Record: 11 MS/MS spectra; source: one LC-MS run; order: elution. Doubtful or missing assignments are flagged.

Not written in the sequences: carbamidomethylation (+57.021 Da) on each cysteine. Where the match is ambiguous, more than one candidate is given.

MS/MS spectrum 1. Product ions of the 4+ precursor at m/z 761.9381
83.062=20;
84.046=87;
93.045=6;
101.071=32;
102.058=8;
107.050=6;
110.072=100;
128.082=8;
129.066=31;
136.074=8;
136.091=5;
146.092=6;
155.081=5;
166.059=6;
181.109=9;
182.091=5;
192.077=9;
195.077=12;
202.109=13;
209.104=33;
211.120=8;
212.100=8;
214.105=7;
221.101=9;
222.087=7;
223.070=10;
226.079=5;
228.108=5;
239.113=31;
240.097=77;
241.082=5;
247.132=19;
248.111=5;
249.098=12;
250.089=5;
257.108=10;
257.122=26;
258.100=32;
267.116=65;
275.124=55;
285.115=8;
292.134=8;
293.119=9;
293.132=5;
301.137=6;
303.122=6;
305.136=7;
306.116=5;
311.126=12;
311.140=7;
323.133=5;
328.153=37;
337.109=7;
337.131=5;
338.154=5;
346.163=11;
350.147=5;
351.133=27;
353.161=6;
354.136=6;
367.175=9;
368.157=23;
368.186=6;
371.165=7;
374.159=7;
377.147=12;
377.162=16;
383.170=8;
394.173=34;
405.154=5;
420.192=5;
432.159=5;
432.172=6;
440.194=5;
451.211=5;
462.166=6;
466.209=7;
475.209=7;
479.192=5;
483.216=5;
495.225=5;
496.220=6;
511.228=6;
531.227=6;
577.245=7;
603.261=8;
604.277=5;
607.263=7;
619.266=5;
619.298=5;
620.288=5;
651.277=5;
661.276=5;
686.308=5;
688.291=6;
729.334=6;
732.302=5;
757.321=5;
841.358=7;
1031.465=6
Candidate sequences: unassigned

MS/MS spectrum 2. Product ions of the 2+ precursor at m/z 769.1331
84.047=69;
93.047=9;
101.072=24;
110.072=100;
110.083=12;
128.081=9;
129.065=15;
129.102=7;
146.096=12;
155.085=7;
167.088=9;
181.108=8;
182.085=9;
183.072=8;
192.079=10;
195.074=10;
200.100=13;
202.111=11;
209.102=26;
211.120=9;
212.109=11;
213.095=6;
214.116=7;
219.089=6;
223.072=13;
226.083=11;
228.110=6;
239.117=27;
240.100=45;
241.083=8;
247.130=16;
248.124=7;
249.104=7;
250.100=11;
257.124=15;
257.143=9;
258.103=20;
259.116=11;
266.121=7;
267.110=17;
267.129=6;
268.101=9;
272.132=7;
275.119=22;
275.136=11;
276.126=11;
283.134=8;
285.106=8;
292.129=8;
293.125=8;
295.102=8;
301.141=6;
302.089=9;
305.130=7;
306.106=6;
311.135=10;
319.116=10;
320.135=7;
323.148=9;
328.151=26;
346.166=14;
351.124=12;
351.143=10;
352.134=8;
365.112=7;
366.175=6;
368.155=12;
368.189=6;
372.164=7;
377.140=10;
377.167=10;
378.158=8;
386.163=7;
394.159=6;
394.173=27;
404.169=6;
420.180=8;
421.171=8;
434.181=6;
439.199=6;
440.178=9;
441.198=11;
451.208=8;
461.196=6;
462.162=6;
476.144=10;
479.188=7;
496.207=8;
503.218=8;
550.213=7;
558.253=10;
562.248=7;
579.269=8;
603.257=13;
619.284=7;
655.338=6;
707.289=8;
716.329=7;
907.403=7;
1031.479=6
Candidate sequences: no reliable match

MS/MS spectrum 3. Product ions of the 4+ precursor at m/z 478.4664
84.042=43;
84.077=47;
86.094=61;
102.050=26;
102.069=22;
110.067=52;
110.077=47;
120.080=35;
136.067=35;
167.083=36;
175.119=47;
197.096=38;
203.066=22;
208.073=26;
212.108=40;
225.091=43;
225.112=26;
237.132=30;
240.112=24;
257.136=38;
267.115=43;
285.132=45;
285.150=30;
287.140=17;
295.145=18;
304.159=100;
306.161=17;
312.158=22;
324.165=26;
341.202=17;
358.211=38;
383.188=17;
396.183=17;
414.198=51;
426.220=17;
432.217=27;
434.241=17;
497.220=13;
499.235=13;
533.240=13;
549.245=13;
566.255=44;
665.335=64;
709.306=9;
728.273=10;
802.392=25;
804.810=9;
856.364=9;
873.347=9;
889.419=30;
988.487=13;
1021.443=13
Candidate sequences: unidentified

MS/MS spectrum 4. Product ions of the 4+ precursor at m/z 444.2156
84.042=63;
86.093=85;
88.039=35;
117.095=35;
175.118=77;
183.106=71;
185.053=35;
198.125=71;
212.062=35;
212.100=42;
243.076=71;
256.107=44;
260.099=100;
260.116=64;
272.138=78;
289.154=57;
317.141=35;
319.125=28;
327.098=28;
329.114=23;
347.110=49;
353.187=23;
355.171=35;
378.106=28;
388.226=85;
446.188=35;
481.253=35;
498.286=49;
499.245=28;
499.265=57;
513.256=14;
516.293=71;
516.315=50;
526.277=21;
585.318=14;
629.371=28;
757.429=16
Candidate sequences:
1. VCWLDDNNQIQVNR [99%]
Formula: C74H116N24O25S
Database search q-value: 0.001
Protein: NADP-specific glutamate dehydrogenase (gdhA, P55990)
Annotation:
m/z 175.118: y1
m/z 289.154: y2
m/z 388.226: y3
m/z 516.293: y4
m/z 629.371: y5
m/z 757.429: y6
m/z 260.099: b2
m/z 446.188: b3
m/z 272.138: y2-NH3
m/z 499.265: y4-NH3
m/z 84.042: immonium Q-NH3
m/z 88.039: immonium D

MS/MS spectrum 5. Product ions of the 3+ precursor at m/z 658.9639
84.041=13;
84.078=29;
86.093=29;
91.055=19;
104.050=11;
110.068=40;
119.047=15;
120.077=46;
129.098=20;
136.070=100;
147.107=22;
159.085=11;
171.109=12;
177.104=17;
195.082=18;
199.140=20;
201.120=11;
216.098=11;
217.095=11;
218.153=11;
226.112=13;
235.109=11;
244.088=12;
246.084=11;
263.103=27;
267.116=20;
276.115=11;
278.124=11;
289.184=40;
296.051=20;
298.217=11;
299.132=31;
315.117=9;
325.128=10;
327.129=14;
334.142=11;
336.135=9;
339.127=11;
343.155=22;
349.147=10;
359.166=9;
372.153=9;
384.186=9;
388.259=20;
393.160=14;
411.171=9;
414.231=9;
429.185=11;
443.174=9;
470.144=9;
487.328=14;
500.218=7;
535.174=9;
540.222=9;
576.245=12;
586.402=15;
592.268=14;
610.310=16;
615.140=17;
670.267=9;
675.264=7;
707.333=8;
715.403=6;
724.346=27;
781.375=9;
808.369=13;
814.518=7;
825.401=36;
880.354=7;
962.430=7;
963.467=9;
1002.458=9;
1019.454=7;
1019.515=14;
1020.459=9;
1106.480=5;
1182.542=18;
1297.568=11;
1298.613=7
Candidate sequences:
1. YYGFFDYGHTNFSNSR [99%]
Formula: C92H115N23O27
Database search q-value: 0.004
Annotation:
m/z 610.310: y5
m/z 724.346: y6
m/z 825.401: y7
m/z 962.430: y8
m/z 1019.454: y9
m/z 1182.542: y10
m/z 1297.568: y11
m/z 327.129: b2
m/z 359.166: y3-NH3
m/z 592.268: y5-H2O
m/z 707.333: y6-NH3
m/z 808.369: y7-NH3
m/z 1002.458: y9-NH3
m/z 299.132: a2

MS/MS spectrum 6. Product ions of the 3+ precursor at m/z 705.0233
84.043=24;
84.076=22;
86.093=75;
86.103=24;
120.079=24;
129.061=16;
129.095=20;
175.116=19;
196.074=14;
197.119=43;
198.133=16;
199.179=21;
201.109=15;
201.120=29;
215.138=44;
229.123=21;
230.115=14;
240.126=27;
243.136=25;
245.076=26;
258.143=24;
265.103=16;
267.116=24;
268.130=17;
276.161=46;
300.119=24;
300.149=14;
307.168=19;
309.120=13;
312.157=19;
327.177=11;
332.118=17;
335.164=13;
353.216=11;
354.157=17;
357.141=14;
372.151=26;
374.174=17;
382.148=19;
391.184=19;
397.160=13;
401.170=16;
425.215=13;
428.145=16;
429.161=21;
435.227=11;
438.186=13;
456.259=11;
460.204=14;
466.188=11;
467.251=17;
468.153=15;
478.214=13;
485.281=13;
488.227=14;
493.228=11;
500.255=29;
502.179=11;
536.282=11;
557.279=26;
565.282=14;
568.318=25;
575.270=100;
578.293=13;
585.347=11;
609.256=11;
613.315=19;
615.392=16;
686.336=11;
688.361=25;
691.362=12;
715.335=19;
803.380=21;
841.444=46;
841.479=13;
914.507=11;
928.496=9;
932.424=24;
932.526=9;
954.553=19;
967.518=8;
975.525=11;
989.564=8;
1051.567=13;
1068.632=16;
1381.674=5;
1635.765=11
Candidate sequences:
1. KNEQIIDLNLEDLPSDEK [99%]
Formula: C90H149N23O35
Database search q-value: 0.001
Annotation:
m/z 276.161: y2
m/z 391.184: y3
m/z 478.214: y4
m/z 575.270: y5
m/z 688.361: y6
m/z 803.380: y7
m/z 932.424: y8
m/z 243.136: b2
m/z 500.255: b4
m/z 613.315: b5
m/z 307.168: b5++
m/z 841.444: b7
m/z 954.553: b8
m/z 258.143: y2-H2O
m/z 460.204: y4-H2O
m/z 1051.567: b9-NH3
m/z 300.119: internal PSD
m/z 372.151: internal NEQ
m/z 429.161: internal PSDE
m/z 84.043: immonium E-H2O

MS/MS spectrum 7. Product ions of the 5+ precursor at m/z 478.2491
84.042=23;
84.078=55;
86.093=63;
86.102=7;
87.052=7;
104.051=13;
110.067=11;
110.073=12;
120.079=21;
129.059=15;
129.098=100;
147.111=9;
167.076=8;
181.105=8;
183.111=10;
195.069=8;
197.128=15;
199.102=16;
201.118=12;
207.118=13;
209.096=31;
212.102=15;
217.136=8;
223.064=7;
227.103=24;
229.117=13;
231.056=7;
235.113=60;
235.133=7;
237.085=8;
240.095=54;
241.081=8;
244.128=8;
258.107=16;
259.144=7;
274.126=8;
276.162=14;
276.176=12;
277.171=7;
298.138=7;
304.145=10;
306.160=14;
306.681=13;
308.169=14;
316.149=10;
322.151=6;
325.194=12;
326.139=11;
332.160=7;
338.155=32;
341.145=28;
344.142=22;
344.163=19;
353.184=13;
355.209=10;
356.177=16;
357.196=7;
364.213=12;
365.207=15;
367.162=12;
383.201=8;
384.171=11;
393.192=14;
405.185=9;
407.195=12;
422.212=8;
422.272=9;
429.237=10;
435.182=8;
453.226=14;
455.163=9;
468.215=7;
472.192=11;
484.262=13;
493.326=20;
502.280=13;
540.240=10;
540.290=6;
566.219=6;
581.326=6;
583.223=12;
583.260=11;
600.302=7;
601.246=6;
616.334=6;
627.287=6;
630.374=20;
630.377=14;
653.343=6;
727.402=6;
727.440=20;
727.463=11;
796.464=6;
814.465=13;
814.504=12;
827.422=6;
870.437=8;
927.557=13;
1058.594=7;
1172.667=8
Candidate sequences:
1. EQLDDIFKPENMLSPHAFKK [99%]
Formula: C108H167N27O32S
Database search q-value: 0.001
Protein: Aspartate ammonia-lyase (aspA, P56149)
Annotation:
m/z 147.111: y1
m/z 422.272: y3
m/z 493.326: y4
m/z 630.374: y5
m/z 727.440: y6
m/z 364.213: y6++
m/z 814.465: y7
m/z 927.557: y8
m/z 1058.594: y9
m/z 1172.667: y10
m/z 258.107: b2
m/z 601.246: b5
m/z 796.464: y7-H2O
m/z 240.095: b2-H2O
m/z 241.081: b2-NH3
m/z 353.184: b3-H2O
m/z 468.215: b4-H2O
m/z 583.223: b5-H2O
m/z 870.437: b15-H2O++
m/z 304.145: internal SPH-H2O
m/z 306.160: internal PHA
m/z 322.151: internal SPH
m/z 341.145: internal PEN
m/z 344.142: internal LDD
m/z 356.177: internal HAF
m/z 393.192: internal SPHA
m/z 453.226: internal PHAF
m/z 472.192: internal PENM
m/z 484.262: internal HAFK
m/z 581.326: internal PHAFK
m/z 84.042: immonium E-H2O
m/z 104.051: immonium M
m/z 110.073: immonium H
m/z 120.079: immonium F

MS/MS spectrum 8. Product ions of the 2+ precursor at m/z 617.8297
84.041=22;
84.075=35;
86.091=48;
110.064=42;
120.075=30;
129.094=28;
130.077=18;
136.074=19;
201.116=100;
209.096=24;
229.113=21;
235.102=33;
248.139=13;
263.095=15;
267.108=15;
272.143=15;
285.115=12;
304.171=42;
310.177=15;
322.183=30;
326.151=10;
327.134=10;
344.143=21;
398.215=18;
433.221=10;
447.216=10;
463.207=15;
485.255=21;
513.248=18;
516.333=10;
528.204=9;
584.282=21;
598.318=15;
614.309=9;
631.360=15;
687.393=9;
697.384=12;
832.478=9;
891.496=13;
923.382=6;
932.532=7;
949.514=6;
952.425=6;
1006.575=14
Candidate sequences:
1. DIDFIHALYK [90%]
Formula: C59H87N13O16
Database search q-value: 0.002
Protein: Acyl-[acyl-carrier-protein]--UDP-N-acetylglucosamine O-acyltransferase (lpxA, Q9ZJL7)
Annotation:
m/z 310.177: y2
m/z 631.360: y5
m/z 891.496: y7
m/z 1006.575: y8
m/z 229.113: b2
m/z 344.143: b3
m/z 614.309: y5-NH3
m/z 201.116: a2
m/z 322.183: internal IHA
m/z 398.215: internal FIH
m/z 485.255: internal HALY
m/z 513.248: internal DFIH
m/z 136.074: immonium Y

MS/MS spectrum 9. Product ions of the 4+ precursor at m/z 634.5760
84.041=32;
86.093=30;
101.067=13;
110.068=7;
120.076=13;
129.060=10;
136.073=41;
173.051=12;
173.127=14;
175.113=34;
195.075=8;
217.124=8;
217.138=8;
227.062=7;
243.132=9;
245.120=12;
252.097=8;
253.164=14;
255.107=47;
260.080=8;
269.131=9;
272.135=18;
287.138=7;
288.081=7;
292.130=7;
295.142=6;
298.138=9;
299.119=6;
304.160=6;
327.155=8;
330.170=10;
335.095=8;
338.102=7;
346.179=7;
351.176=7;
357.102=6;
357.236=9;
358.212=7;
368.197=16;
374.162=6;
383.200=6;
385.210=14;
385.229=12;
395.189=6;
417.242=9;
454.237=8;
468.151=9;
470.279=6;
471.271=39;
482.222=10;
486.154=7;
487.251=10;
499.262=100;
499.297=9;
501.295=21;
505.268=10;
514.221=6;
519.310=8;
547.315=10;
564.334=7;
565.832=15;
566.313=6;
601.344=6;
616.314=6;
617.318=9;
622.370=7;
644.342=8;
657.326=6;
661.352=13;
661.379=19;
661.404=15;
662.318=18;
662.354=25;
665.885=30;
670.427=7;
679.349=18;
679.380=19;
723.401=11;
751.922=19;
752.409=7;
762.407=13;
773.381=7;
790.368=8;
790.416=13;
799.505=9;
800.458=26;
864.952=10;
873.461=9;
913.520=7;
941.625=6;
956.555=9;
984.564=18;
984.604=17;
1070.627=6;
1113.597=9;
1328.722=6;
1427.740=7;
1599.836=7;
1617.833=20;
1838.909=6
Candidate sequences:
1. DRLNYQQDGDSLEALRPFLER [99%]
Formula: C109H171N33O37
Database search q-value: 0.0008
Annotation:
m/z 175.113: y1
m/z 304.160: y2
m/z 417.242: y3
m/z 564.334: y4
m/z 661.379: y5
m/z 501.295: y8++
m/z 565.832: y9++
m/z 622.370: y10++
m/z 665.885: y11++
m/z 723.401: y12++
m/z 751.922: y13++
m/z 1617.833: y14
m/z 873.461: y15++
m/z 272.135: b2
m/z 385.229: b3
m/z 499.262: b4
m/z 662.318: b5
m/z 790.368: b6
m/z 287.138: y2-NH3
m/z 644.342: y5-NH3
m/z 800.458: y6-NH3
m/z 913.520: y7-NH3
m/z 984.564: y8-NH3
m/z 1113.597: y9-NH3
m/z 1427.740: y12-H2O
m/z 1599.836: y14-H2O
m/z 864.952: y15-NH3++
m/z 255.107: b2-NH3
m/z 368.197: b3-NH3
m/z 482.222: b4-NH3
m/z 773.381: b6-NH3
m/z 357.236: a3
m/z 471.271: a4
m/z 243.132: internal LE
m/z 288.081: internal DGD
m/z 292.130: internal YQ
m/z 330.170: internal SLE
m/z 358.212: internal PFL
m/z 470.279: internal EALR

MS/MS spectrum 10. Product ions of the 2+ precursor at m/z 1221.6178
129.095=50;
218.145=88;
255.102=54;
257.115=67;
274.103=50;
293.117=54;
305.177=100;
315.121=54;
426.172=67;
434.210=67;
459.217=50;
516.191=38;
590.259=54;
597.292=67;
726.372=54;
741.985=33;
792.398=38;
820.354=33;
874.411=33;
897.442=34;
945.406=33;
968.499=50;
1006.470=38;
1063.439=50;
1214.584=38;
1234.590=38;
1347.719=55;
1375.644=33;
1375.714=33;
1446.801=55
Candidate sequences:
1. DRNGFVMGEGAGALVLEEYESAK [90%]
Formula: C105H164N28O37S
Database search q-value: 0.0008
Annotation:
m/z 218.145: y2
m/z 305.177: y3
m/z 434.210: y4
m/z 597.292: y5
m/z 590.259: b5
m/z 820.354: b7
m/z 1006.470: b9
m/z 1063.439: b10
m/z 1375.644: b14
m/z 1234.590: y11-NH3
m/z 255.102: b2-NH3
m/z 426.172: b4-NH3
m/z 257.115: internal GAGA
m/z 315.121: internal GEGA

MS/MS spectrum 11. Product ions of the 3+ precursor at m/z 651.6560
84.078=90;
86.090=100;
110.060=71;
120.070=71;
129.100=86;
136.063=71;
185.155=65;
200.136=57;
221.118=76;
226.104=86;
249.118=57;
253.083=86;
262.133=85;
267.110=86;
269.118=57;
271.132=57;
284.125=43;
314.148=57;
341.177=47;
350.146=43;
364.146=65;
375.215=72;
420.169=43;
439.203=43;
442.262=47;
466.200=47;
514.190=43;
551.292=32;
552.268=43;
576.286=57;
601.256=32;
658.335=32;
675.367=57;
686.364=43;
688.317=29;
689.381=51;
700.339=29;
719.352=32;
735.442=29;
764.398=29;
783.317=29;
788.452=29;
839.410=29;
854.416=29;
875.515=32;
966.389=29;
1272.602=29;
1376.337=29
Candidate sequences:
1. GNVNATFDMQSLVSNLDK [90%]
Formula: C82H133N23O30S
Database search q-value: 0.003
Annotation:
m/z 262.133: y2
m/z 375.215: y3
m/z 576.286: y5
m/z 675.367: y6
m/z 788.452: y7
m/z 271.132: b3
m/z 129.100: y1-H2O
m/z 658.335: y6-NH3
m/z 439.203: b5-NH3
m/z 84.078: immonium K-NH3

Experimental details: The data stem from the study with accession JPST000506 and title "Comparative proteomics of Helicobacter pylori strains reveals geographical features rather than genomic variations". The proteins had been digested by trypsin.